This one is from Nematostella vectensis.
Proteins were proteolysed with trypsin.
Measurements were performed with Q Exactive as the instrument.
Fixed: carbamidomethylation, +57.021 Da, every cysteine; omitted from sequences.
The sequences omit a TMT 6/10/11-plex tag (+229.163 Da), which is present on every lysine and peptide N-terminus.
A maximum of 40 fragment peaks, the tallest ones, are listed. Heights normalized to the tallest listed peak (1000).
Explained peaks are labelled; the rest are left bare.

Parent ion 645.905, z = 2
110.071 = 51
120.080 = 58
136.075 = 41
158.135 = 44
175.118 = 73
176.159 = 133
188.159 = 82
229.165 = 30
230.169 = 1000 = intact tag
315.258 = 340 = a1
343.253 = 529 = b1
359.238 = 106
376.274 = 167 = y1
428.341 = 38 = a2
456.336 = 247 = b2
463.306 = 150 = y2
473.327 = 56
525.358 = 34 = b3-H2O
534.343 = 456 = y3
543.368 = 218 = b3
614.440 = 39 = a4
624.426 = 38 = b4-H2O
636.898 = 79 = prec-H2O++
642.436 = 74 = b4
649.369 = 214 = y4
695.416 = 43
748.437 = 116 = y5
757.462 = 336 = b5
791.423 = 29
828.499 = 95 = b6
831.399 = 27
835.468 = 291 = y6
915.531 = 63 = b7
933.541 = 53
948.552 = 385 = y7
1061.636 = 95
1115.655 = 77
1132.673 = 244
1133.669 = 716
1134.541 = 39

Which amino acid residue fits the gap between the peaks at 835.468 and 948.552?
The observed gap, 113.084, agrees with the residue mass of leucine or isoleucine (L/I), 113.084.

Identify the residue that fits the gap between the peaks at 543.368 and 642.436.
The difference is 99.068, which corresponds to valine (V), residue mass 99.068.

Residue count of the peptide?
It has 8 residues.

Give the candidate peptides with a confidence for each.
ILSVDASK
Assignment confidence: confident, 99%

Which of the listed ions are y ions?
y1, y2, y3, y4, y5, y6 and y7.